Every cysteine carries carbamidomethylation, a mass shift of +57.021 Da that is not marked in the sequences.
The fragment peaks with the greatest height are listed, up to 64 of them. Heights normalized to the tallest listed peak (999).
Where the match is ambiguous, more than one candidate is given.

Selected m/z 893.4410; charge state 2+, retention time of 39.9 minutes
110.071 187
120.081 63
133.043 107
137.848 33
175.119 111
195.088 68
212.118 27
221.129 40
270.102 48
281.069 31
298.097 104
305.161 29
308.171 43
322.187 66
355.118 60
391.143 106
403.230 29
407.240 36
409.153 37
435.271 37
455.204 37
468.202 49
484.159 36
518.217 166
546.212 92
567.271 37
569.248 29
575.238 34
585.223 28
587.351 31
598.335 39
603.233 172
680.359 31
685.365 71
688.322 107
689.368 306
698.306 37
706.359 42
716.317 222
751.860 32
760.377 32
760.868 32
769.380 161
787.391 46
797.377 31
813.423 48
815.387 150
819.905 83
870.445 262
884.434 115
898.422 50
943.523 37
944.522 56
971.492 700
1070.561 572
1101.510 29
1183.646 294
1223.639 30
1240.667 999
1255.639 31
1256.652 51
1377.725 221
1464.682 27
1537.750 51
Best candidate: FTCHGLVTGQSYIFR - almost certain
PTMs: only the fixed ones
Precursor mass error: +0.3 ppm
Share of listed intensity explained: 92%
Species: Homo sapiens
Neutral mass: 1784.867 Da
Matched peaks: 175.119 = y1; 322.187 = y2; 435.271 = y3; 598.335 = y4; 685.365 = y5; 813.423 = y6; 870.445 = y7; 971.492 = y8; 1070.561 = y9; 1183.646 = y10; 1240.667 = y11; 1377.725 = y12; 689.368 = y12++; 1537.750 = y13; 769.380 = y13++; 819.905 = y14++; 409.153 = b3; 546.212 = b4; 603.233 = b5; 716.317 = b6; 815.387 = b7; 1101.510 = b10; 1464.682 = b13; 305.161 = y2-NH3; 1223.639 = y11-NH3; 680.359 = y12-H2O++; 760.377 = y13-H2O++; 760.868 = y13-NH3++; 391.143 = b3-H2O; 585.223 = b5-H2O; 698.306 = b6-H2O; 797.377 = b7-H2O; 898.422 = b8-H2O; 221.129 = a2; 518.217 = a4; 575.238 = a5; 688.322 = a6; 787.391 = a7; 884.434 = p-H2O++; 195.088 = internal-HG; 270.102 = internal-CH-CO; 298.097 = internal-CH; 308.171 = internal-HGL; 355.118 = internal-CHG; 407.240 = internal-HGLV; 468.202 = internal-CHGL; 110.071 = imm H; 120.081 = imm F; 133.043 = imm C(cam)

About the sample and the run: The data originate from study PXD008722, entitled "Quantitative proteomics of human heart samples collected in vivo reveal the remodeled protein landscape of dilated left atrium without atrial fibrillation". The analysed material came from Homo sapiens. Recorded for this sample: material: right atrium biopsy; clinical group: mitral valve regurgitation; fraction: 5. Cleavage enzyme: trypsin. MS instrument: Q Exactive | fragmentation: HCD.